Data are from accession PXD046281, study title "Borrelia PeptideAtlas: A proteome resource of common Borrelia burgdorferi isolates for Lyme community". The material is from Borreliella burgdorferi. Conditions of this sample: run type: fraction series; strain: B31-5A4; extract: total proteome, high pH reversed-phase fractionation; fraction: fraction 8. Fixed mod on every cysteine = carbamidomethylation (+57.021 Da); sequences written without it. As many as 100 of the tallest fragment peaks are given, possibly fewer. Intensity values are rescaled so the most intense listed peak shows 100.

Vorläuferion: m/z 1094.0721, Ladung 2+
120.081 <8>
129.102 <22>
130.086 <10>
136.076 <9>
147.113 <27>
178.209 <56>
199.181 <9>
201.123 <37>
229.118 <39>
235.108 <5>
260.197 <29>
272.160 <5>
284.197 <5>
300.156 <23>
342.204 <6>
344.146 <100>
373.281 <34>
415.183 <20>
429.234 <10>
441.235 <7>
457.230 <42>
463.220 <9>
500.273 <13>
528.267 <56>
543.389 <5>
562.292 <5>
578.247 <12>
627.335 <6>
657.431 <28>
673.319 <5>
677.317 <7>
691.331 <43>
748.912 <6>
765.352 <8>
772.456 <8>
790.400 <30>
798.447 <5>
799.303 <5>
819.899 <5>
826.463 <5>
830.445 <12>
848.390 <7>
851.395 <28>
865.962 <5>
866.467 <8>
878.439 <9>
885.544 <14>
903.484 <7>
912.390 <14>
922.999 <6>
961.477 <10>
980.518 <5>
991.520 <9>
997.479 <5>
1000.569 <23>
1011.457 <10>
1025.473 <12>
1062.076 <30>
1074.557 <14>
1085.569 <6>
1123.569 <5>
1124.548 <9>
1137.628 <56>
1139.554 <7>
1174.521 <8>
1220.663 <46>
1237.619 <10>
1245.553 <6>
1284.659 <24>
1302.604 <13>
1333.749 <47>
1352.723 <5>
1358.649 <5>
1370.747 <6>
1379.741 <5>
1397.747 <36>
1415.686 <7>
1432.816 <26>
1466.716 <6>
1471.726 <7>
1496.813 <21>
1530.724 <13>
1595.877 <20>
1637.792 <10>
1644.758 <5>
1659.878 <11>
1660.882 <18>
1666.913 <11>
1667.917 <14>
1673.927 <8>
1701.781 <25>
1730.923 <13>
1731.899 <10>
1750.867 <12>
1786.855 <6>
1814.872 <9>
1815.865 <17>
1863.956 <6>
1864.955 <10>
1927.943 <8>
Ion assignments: y1 +K at 147.113, y2 +I at 260.197, y3 +L at 373.281, y5 +GI at 543.389, y6 +N at 657.431, y7 +D at 772.456, y8 +L at 885.544, y9 +D at 1000.569, y10 +H at 1137.628, y11 +M[+15.9949] at 1284.659, y12 +L at 1397.747, y13 +V at 1496.813, y13++ at 748.912, y14 +Y at 1659.878, y14++ at 830.445, y15 +A at 1730.923, y15++ at 865.962, b2 +DI at 229.118, b3 +D at 344.146, b4 +L at 457.230, b5 +A at 528.267, b6 +Y at 691.331, b7 +V at 790.400, b8 +L at 903.484, b11 +M[+15.9949]HD at 1302.604, b12 +L at 1415.686, b13 +D at 1530.724, b14 +N at 1644.758, b15 +G at 1701.781, b15++ at 851.395, b16 +I at 1814.872, b17 +L at 1927.943, y1-H2O at 129.102, y1-NH3 at 130.086, y11-CH4SO at 1220.663, y12-CH4SO at 1333.749, y12-H2O at 1379.741, y13-CH4SO at 1432.816, y14-CH4SO at 1595.877, y14-CH4SO++ at 798.447, y15-CH4SO at 1666.913, b6-H2O at 673.319, b10-CH4SO at 1123.569, b13-CH4SO at 1466.716, b15-CH4SO at 1637.792, b16-CH4SO at 1750.867, b17-CH4SO at 1863.956, a2 at 201.123, a4 at 429.234, a5 at 500.273, a16 at 1786.855, parent-CH4SO++ at 1062.076, parent-NH3++ at 1085.569, internal AY at 235.108, internal GIL at 284.197, internal DLA at 300.156, internal IDL at 342.204, internal DLAY at 463.220, immonium Y at 136.076, y15++ M+1 at 866.467, y14 M+1 at 1660.882, y15-CH4SO M+1 at 1667.917, y15 M+1 at 1731.899, b16 M+1 at 1815.865, b17-CH4SO M+1 at 1864.955
Match: DIDLAYVLM[+15.9949]HDLDNGILIK
Certainty: 99%
Mods: oxidation on M9 | Elemental formula: C98H159N23O31S | Bond coverage: 17 of 18